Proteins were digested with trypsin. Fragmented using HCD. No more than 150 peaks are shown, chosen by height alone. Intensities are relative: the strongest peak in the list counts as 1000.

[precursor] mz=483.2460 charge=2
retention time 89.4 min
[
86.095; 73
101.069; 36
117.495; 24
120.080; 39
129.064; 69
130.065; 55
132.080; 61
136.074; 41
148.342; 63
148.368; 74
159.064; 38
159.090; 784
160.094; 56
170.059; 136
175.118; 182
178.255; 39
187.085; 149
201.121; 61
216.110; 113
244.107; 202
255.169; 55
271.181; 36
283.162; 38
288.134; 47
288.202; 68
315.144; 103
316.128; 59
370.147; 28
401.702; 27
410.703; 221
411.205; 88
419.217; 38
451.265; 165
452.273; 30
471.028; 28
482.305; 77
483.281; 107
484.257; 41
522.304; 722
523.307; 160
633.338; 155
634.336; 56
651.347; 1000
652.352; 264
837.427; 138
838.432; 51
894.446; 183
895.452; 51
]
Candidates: {"AGWEAYLR": "99%"}
PTMs: none
Calculated monoisotopic mass: 964.4767 Da
Precursor mass error: +0.8 ppm
Matched intensity: 80%
Fragment ions: y(1) 175.118, y(2) 288.202, y(3) 451.265, y(4) 522.304, y(5) 651.347, y(6) 837.427, y(6)²⁺ 419.217, y(7) 894.446, b(2) 129.064, b(3) 315.144, y(2)-NH3 271.181, y(5)-H2O 633.338, y(6)-NH3²⁺ 410.703, a(2) 101.069, internal GW 244.107, internal WE-CO 288.134, internal WE 316.128, imm. L/I 86.095, imm. Y 136.074, imm. W 159.090, imm. W+i 160.094, y(6)-NH3²⁺+i 411.205, y(3)+i 452.273, y(4)+i 523.307, y(5)-H2O+i 634.336, y(5)+i 652.352, y(6)+i 838.432, y(7)+i 895.452